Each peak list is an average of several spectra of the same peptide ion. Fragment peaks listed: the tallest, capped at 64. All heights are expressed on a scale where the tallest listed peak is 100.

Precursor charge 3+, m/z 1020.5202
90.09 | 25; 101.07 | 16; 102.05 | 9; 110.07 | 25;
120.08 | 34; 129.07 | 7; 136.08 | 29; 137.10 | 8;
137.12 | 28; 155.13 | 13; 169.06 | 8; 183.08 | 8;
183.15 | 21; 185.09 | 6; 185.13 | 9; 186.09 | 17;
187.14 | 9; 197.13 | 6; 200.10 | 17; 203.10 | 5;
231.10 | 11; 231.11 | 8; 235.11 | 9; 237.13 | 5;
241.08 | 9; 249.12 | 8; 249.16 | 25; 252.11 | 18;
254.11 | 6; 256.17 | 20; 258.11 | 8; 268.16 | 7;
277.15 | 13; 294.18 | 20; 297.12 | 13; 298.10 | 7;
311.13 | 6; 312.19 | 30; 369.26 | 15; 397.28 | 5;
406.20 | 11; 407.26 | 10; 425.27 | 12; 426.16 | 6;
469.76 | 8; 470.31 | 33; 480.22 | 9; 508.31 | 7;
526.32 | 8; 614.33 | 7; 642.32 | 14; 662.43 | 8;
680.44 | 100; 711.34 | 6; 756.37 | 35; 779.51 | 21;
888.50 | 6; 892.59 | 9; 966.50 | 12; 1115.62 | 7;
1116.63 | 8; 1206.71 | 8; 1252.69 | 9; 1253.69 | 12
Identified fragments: {"756.37": "b6", "120.08": "imm. F", "312.19": "PIT internal", "136.08": "imm. Y", "249.16": "a2", "110.07": "imm. H", "294.18": "PIT-18 internal", "101.07": "imm. Q", "642.32": "b5", "277.15": "b2", "966.50": "b8", "425.27": "PITL internal", "406.20": "b3", "102.05": "imm. E", "480.22": "EVHN internal", "526.32": "PITLT internal", "614.33": "a5"}
Rank 1: YIEVHNPLSTTEAQFEGQ[Deamidated]EIVPITLTK[Deamidated]
How sure: 30%
Other possibilities: YIEVHNPLSTTEAQ[Deamidated]FEGQEIVPITLTK[Deamidated] (30%)
Localization is not certain.

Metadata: Organism: Escherichia coli. Fragmentation | HCD.